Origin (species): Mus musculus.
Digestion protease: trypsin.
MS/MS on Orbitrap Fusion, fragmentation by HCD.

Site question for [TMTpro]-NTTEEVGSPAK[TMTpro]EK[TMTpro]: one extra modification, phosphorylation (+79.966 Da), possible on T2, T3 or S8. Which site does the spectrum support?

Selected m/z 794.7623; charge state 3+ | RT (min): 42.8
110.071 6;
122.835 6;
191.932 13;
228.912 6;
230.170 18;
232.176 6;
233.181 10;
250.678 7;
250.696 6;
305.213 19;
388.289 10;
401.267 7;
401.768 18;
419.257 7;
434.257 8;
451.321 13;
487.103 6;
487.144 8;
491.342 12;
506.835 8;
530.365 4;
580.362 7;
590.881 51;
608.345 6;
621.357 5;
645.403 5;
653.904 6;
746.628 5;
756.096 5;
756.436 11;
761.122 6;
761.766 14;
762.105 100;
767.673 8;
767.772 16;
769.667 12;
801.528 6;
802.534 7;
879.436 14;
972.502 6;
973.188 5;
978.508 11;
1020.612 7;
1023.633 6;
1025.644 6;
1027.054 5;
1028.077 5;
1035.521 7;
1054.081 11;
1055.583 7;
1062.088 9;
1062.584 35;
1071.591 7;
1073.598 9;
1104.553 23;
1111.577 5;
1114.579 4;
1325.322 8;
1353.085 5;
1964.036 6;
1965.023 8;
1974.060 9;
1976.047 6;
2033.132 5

There is a fit between b5 at 879.436, b6 at 978.508 and b7 at 1035.521 and S8, and none between b5 at 879.436, b6 at 978.508 and b7 at 1035.521 and T3. Agreement with b5 at 879.436, b6 at 978.508 and b7 at 1035.521 is found for S8 but not for T2. site: S8 | peptide: [TMTpro]-NTTEEVGS[Phospho]PAK[TMTpro]EK[TMTpro].

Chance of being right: 99%
Peak annotations: 451.321 y1, 580.362 y2, 506.835 y3^2, 590.881 y5^2, 1964.036 y12, 419.257 b1, 621.357 b3, 879.436 b5, 978.508 b6, 1035.521 b7, 653.904 y7-H3PO4^2, 1104.553 b8-H3PO4, 762.105 parent-H3PO4^3, 305.213 whole tag